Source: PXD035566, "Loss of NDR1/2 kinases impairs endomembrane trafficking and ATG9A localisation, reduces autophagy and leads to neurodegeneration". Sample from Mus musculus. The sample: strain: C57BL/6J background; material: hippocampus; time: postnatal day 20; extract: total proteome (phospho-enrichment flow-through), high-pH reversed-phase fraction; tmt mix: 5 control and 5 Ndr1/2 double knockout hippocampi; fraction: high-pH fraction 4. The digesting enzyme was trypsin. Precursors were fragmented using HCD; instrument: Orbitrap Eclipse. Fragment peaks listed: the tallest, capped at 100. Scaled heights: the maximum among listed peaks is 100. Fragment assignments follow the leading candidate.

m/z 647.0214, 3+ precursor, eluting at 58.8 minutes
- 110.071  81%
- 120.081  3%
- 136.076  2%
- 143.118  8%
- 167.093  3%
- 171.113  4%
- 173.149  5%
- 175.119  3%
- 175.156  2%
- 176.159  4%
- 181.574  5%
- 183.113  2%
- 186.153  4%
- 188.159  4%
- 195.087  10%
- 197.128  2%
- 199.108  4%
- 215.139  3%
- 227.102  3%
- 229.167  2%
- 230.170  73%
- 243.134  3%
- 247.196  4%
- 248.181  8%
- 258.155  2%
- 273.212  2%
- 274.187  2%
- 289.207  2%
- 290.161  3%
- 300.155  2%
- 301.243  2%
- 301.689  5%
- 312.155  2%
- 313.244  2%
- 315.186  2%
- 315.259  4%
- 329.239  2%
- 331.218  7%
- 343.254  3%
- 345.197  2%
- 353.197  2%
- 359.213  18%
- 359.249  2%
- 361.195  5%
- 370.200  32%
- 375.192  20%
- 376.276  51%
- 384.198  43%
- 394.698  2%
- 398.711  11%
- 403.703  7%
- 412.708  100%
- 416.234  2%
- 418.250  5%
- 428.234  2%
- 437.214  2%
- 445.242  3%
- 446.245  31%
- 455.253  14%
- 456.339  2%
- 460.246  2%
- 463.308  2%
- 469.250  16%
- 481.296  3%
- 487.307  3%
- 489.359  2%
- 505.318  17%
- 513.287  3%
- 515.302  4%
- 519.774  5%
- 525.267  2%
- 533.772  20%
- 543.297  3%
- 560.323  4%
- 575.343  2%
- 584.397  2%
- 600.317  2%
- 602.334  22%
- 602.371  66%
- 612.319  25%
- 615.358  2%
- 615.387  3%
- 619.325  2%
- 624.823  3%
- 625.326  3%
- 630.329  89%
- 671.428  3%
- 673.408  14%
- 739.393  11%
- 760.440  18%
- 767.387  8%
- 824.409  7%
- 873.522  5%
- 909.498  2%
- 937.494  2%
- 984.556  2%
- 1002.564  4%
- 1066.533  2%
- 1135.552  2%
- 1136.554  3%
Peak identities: 110.07 imm H, 143.12 int. GL-CO, 167.09 int. HG-CO, 171.11 int. GL, 195.09 int. HG, 199.11 int. PE-CO, 215.14 int. LE-CO, 227.10 int. PE, 230.17 intact tag, 243.13 int. LE, 300.16 int. GLE, 301.69 y3++, 331.22 a1, 359.21 b1, 359.25 y1-NH3, 375.19 b5-H2O++, 376.28 y1, 384.20 b5++, 403.70 b6-H2O++, 412.71 b6++, 418.25 a2, 428.23 b2-H2O, 437.21 int. HGLE, 446.25 b2, 460.25 b7-H2O++, 469.25 b7++, 487.31 y2-H2O, 505.32 y2, 515.30 a3, 533.77 b8++, 543.30 b3, 602.33 a4, 602.37 y3, 612.32 b4-H2O, 624.82 b10-H2O++, 625.33 b10-H2O++ 13C, 630.33 b4, 673.41 y4, 739.39 a5, 760.44 y5, 767.39 b5, 824.41 b6, 873.52 y6, 909.50 a7, 937.49 b7, 984.56 y7-H2O, 1002.56 y7, 1066.53 b8
Potential peptides: {"[TMT6plex]-ESPSHGLELSAPEK[TMT6plex]": 0.99}
Precursor mass error: -2.1 ppm
Matched intensity: 81%
Bonds covered: 13 of 13
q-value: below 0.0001
Organism: Mus musculus